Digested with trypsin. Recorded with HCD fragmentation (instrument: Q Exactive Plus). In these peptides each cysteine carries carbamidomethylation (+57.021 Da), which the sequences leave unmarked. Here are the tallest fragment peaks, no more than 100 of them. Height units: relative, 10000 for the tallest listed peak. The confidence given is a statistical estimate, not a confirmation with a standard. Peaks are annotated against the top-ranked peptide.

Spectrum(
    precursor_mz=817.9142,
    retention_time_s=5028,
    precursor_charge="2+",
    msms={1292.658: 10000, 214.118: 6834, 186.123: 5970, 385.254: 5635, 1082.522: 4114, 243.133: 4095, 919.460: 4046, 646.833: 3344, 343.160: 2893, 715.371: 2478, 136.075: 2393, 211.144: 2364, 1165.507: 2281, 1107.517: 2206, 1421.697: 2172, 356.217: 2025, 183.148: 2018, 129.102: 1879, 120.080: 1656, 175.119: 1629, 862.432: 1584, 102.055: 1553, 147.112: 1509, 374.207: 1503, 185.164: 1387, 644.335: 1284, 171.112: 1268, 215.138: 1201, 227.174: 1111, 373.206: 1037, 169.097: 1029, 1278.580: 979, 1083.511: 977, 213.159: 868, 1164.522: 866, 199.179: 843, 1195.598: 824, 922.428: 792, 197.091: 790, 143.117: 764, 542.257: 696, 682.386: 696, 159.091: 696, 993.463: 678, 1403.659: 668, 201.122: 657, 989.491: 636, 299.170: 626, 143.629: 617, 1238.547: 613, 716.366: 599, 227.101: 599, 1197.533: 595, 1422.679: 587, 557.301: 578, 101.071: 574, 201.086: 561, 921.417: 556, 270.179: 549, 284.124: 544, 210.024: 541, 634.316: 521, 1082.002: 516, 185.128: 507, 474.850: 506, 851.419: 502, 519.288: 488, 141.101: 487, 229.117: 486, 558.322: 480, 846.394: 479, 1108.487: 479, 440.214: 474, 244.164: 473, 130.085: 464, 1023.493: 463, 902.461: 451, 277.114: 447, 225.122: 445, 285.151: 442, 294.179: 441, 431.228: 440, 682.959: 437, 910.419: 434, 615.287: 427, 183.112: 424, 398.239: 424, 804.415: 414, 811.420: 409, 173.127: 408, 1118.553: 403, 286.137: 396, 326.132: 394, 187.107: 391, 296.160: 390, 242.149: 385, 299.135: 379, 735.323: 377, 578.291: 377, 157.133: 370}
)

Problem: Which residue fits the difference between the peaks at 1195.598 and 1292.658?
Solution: The distance between the peaks is 97.060, which fits the residue mass of proline (P), 97.053.

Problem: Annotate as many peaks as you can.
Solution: 102.055 [imm. E], 120.080 [imm. F], 136.075 [imm. Y], 175.119 [y(1)], 183.148 [int(PL-CO)], 186.123 [a(2)], 197.091 [b(2)-NH3], 201.122 [int(VE-CO)], 211.144 [int(PL)], 214.118 [b(2)], 227.101 [int(EP)], 229.117 [int(VE)], 326.132 [b(3)-NH3], 343.160 [b(3)], 374.207 [int(PLY)], 385.254 [y(3)], 431.228 [int(PLYG)], 440.214 [b(4)], 557.301 [y(5)], 578.291 [int(PLYGF)], 644.335 [y(6)], 646.833 [y(12)(2+)], 715.371 [y(7)], 716.366 [b(6)], 862.432 [y(8)], 919.460 [y(9)], 1082.522 [y(10)], 1195.598 [y(11)], 1292.658 [y(12)], 1421.697 [y(13)]

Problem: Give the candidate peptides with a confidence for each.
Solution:
- NVEPLYGFASGDPLR, high, 99%

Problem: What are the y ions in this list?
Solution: y1, y3, y5, y6, y7, y8, y9, y10, y11, y12 and y13.

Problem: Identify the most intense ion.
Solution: The peak at m/z 1292.658 is the ion y(12), which here means the last 12 residues (PLYGFASGDPLR), charge 1+.

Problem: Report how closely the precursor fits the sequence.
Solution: The deviation from the calculated m/z of 817.9123 is +2.3 ppm.

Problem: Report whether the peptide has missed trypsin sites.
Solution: It has none.